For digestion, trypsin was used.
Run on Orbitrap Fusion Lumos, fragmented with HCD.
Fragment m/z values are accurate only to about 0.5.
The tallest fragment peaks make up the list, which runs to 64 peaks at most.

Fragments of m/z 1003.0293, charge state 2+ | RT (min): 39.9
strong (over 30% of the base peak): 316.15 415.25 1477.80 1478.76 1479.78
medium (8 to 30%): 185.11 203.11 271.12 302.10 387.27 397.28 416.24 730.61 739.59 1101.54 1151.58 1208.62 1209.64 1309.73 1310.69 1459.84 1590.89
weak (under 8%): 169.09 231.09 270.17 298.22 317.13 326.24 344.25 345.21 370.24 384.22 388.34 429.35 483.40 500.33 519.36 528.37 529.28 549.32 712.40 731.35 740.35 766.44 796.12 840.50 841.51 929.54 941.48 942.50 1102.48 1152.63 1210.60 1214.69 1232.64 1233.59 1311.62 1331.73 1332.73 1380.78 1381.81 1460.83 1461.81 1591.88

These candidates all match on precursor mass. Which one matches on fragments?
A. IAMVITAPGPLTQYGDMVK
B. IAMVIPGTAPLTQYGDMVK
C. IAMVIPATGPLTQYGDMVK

Answer: C
b and y ions matched: 14 for A, 14 for B and 16 for C.

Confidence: very strong
Peak labels: b2 = 185.11 | b3-H2O = 298.22 | b3 = 316.15 | a4 = 387.27 | b4-H2O = 397.28 | b4 = 415.25 | b4 M+1 = 416.24 | a5 = 500.33 | b5 = 528.37 | y5 = 549.32 | y6 = 712.40 | y14-H2O²⁺ = 730.61 | y14²⁺ = 739.59 | y15²⁺ = 796.12 | y7 = 840.50 | y7 M+1 = 841.51 | y8 = 941.48 | y8 M+1 = 942.50 | y10 = 1151.58 | y10 M+1 = 1152.63 | y11 = 1208.62 | y11 M+1 = 1209.64 | y12 = 1309.73 | y12 M+1 = 1310.69 | y13 = 1380.78 | y13 M+1 = 1381.81 | y14-H2O = 1459.84 | y14 = 1477.80 | y14 M+1 = 1478.76 | y15 = 1590.89 | y15 M+1 = 1591.88